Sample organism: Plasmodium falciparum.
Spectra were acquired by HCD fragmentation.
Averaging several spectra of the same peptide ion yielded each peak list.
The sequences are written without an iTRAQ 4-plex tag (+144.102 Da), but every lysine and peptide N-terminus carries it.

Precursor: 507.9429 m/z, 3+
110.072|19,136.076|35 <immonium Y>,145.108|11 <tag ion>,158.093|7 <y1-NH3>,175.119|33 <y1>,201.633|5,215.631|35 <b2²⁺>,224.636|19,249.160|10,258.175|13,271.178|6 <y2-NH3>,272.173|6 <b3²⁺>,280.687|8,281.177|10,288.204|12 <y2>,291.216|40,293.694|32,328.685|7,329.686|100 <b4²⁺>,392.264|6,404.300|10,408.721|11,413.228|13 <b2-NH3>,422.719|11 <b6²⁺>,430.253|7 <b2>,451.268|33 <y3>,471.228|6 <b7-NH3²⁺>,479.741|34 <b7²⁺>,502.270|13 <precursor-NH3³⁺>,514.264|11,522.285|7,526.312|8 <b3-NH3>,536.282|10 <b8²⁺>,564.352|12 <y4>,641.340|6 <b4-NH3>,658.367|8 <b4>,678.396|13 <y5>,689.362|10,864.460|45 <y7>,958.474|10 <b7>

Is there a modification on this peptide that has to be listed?
No modification to report.

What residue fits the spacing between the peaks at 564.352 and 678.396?
That is a gap of 114.044, so it matches asparagine (N) (residue mass 114.043).

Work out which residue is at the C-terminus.
The residue is arginine (R).

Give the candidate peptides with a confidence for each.
ERLDGENIYIR [0.99]

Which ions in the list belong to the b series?
b2, b3, b4, b6, b7 and b8.

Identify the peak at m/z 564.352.
Peak at m/z 564.352, assigned y4: the last 4 residues (IYIR), charge 1+.

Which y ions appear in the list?
y1, y2, y3, y4, y5 and y7.